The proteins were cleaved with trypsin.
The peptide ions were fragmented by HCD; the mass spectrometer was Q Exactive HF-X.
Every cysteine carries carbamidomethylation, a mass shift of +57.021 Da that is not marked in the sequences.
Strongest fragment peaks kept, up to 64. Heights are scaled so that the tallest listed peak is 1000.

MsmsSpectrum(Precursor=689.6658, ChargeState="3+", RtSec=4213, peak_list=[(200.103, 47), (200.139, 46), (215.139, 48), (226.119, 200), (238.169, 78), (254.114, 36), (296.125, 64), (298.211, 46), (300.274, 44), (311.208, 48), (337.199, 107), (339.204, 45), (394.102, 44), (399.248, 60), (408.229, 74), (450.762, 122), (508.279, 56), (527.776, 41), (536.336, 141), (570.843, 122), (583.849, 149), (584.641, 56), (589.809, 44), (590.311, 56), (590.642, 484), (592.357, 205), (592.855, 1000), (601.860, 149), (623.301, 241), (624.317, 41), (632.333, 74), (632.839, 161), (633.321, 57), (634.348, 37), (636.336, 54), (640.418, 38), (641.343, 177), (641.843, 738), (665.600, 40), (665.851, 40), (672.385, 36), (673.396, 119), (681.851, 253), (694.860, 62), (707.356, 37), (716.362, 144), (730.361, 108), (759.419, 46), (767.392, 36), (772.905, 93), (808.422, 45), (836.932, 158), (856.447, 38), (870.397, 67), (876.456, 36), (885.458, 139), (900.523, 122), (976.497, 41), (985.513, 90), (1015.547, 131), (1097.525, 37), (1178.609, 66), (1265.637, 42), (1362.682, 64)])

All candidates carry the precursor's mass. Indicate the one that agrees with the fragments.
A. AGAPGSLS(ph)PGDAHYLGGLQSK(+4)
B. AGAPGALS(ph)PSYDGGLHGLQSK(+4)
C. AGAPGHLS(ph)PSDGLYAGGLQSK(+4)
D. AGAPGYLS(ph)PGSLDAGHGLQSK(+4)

Selected: B, AGAPGALS(ph)PSYDGGLHGLQSK(+4). Ion matches (b and y): 3 for A, 15 for B, 3 for C and 5 for D.

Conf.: 0.99
Fragment assignments: b3 = 200.103; internal GAP = 226.119; y2 = 238.169; y6 2+ = 337.199; internal PGAL = 339.204; y9 2+ = 450.762; y10 2+ = 508.279; y5 = 536.336; y11 2+ = 589.809; y11 2+ M+1 = 590.311; y18 3+ = 623.301; y12-H2O 2+ = 624.317; y12 2+ = 633.321; y6 = 673.396; y13 2+ = 681.851; y14-H3PO4 2+ = 716.362; y15-H3PO4 2+ = 772.905; y16-H3PO4 2+ = 808.422; y17-H3PO4 2+ = 836.932; y18-H3PO4 2+ = 885.458; y9 = 900.523; y10 = 1015.547; y11 = 1178.609; y12 = 1265.637; y13 = 1362.682